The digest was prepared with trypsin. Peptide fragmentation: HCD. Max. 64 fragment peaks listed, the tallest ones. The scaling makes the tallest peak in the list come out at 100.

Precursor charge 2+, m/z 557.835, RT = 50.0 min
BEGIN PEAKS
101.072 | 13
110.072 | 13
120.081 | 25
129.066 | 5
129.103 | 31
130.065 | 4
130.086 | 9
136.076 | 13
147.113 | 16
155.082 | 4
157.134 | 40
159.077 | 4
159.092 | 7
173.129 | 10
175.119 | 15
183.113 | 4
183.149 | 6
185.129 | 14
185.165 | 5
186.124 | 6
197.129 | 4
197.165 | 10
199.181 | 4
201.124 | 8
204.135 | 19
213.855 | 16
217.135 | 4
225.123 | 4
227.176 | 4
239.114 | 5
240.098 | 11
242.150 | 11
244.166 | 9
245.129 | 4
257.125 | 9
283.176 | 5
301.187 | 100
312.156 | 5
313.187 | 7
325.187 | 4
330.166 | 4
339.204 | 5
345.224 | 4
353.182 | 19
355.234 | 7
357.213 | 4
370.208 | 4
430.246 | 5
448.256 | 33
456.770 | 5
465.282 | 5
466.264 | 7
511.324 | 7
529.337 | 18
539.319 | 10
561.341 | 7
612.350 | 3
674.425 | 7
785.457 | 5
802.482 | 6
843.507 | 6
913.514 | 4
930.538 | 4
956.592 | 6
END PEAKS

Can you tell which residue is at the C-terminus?
Residue: lysine (K).

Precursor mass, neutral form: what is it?
1113.655 Da, the result of (m/z minus 1.00728) times 2.

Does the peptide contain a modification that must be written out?
No, there is none to report.

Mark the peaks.
immonium Q	101.07
immonium F	120.08
y1-H2O	129.10
y1-NH3	130.09
y1	147.11
internal-PG	155.08
a2	157.13
b2	185.13
y2-H2O	186.12
internal-LL-CO	199.18
y2	204.14
internal-FP-CO	217.14
internal-LL	227.18
internal-LQ	242.15
internal-FP	245.13
internal-QQ	257.13
y3-H2O	283.18
y3	301.19
b3	313.19
internal-QLL	355.23
internal-LQQ	370.21
y4-H2O	430.25
y4	448.26
y5	561.34
y6	674.43
y7-NH3	785.46
y7	802.48
y8-NH3	913.51
y8	930.54

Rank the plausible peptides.
ALQQLLFPGK [firm]

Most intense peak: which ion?
m/z 301.187 is due to y3, that is, the last 3 residues (PGK), charge 1+.

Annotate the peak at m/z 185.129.
m/z 185.129 = b2; the first 2 residues (AL), charge 1+.

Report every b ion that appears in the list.
b2 and b3.

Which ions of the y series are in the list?
y1, y2, y3, y4, y5, y6, y7 and y8.